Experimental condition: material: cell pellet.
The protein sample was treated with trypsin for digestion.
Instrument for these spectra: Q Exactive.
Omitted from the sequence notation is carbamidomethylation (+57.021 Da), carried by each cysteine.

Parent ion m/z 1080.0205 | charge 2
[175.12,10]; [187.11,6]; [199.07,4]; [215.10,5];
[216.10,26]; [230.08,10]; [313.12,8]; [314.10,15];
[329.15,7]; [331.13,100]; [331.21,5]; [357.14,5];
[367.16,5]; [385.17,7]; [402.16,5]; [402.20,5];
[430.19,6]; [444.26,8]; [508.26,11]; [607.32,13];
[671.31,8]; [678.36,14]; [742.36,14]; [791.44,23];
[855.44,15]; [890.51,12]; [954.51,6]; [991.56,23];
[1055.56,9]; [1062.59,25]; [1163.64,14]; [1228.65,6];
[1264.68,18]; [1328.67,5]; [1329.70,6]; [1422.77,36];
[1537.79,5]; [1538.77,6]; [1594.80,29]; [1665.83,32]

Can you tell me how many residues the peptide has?
Peptide length = 21 residues.

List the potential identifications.
- TNDVAGDGTTTATVLAYSM(+15.99)VR | 99%

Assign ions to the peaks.
- b3, 331.13
- y14-CH4SO, 1422.77
- b2, 216.10
- y10-CH4SO, 1062.59
- y9-CH4SO, 991.56
- y7-CH4SO, 791.44
- y7, 855.44
- b3-NH3, 314.10
- y11-CH4SO, 1163.64
- y6-CH4SO, 678.36
- y6, 742.36
- y5-CH4SO, 607.32
- y8-CH4SO, 890.51
- y4, 508.26
- ND internal, 230.08
- y1, 175.12
- y9, 1055.56
- b3-H2O, 313.12
- y5, 671.31
- y4-CH4SO, 444.26
- NDV internal, 329.15
- DV-CO internal, 187.11
- b4, 430.19
- y8, 954.51
- y12, 1328.67
- y15-CH4SO, 1537.79
- a4, 402.20
- DV internal, 215.10
- b2-NH3, 199.07

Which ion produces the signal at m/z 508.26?
It is y4 at m/z 508.26: the last 4 residues (SMVR), charge 1+.

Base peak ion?
Assignment for m/z 331.13: b3, i.e. the first 3 residues (TND), charge 1+.

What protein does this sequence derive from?
Chaperonin GroEL (groL, A0A0B7GQ81, Treponema phagedenis), residues 80 to 100; the same sequence is also encoded elsewhere (other genes: 1).